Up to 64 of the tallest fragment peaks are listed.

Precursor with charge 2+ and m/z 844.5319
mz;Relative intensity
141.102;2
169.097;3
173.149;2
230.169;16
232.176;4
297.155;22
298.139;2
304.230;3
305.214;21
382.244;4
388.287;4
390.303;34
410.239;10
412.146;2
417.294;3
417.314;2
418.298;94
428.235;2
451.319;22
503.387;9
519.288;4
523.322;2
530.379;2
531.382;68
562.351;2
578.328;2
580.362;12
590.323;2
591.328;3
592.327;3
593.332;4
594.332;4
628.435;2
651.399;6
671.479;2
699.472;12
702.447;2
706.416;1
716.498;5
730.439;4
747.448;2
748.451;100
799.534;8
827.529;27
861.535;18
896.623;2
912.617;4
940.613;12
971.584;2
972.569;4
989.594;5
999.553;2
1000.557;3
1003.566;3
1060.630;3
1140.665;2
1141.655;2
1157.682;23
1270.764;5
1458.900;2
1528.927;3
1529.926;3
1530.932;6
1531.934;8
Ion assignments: 451.319: y1 +K(+304.21); 580.362: y2 +E; 651.399: y3 +A; 748.451: y4 +P; 861.535: y5 +L; 989.594: y6 +Q; 1060.630: y7 +A; 1157.682: y8 +P; 1270.764: y9 +L; 418.298: b1 +(+304.21)-L; 531.382: b2 +L; 628.435: b3 +P; 699.472: b4 +A; 827.529: b5 +Q; 940.613: b6 +L; 562.351: y2-H2O; 730.439: y4-H2O; 971.584: y6-H2O; 972.569: y6-NH3; 1140.665: y8-NH3; 390.303: a1; 503.387: a2; 671.479: a4; 799.534: a5; 912.617: a6; 141.102: PA-CO internal; 169.097: PA internal; 297.155: PAQ internal; 298.139: PAE internal; 410.239: LPAQ internal; 578.328: PAQLPA internal; 305.214: intact tag
Peptide candidates:
  (+304.21)-LLPAQLPAEK(+304.21) - firm
Mods: a TMTpro tag on the N-terminus and a TMTpro tag on K10; Molecular formula: C66[13C]14H136N14[15N]4O20; Calculated mass: 1687.0529 Da; Error: -2.2 ppm; Share of listed intensity explained: 84%; Backbone bonds with an ion: 9 of 9; Protein match: Extracellular matrix protein 1 (ECM1, Q16610); Residues: 91-100; Observed mass: 1687.049 Da; Residues the ladder does not order: none

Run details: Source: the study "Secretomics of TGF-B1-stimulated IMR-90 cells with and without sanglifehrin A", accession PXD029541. Species of origin: Homo sapiens. Conditions of this sample: strain: IMR-90; material: lung fibroblast culture supernatant (secretome); method: TMT multiplexed, Orbitrap Fusion Lumos; extract: tryptic peptides. Cleaved with trypsin.